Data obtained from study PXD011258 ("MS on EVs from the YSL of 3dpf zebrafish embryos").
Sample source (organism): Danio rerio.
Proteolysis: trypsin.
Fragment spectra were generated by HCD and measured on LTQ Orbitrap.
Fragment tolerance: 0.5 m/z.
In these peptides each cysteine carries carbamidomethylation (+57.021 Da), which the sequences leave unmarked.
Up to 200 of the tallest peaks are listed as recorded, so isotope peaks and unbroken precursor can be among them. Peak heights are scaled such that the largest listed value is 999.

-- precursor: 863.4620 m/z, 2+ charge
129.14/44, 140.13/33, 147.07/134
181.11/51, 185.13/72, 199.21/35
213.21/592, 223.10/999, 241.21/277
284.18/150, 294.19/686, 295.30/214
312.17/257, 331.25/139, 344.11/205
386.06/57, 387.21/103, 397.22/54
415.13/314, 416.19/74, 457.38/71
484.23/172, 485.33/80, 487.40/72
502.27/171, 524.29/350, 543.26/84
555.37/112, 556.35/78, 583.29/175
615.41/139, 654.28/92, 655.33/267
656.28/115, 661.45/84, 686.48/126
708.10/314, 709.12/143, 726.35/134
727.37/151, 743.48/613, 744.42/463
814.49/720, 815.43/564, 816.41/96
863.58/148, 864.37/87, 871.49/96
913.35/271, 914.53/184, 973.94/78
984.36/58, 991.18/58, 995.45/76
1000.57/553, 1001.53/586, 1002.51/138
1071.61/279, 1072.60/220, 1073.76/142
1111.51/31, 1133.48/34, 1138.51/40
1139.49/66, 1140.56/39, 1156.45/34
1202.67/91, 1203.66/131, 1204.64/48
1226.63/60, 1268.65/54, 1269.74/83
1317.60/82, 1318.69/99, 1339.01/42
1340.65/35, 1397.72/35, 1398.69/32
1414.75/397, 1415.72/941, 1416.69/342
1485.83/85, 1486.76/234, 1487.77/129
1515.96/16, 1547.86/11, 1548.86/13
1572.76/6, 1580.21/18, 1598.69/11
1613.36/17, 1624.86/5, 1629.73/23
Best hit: (+26.02)-ITAPDMASVAGAANVAIK
Chance of being right: 85%
Precursor mass error: -2.1 ppm
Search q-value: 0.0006
Order not fixed by the main ion series: A13-V15, A16-I17
Fragment assignments:
| m/z | ion |
|---|---|
| 147.07 | y1 |
| 331.25 | y3 |
| 615.41 | y6 |
| 686.48 | y7 |
| 743.48 | y8 |
| 814.49 | y9 |
| 457.38 | y10++ |
| 1000.57 | y11 |
| 1071.61 | y12 |
| 1202.67 | y13 |
| 1317.60 | y14 |
| 1414.75 | y15 |
| 708.10 | y15++ |
| 1485.83 | y16 |
| 140.13 | b1 |
| 241.21 | b2 |
| 312.17 | b3 |
| 524.29 | b5 |
| 655.33 | b6 |
| 726.35 | b7 |
| 1111.51 | b12 |
| 129.14 | y1-H2O |
| 1397.72 | y15-NH3 |
| 223.10 | b2-H2O |
| 294.19 | b3-H2O |
| 213.21 | a2 |
| 284.18 | a3 |
| 1268.65 | a14 |
| 656.28 | b6 isotope |
| 1072.60 | y12 isotope |
| 1398.69 | y15-NH3 isotope |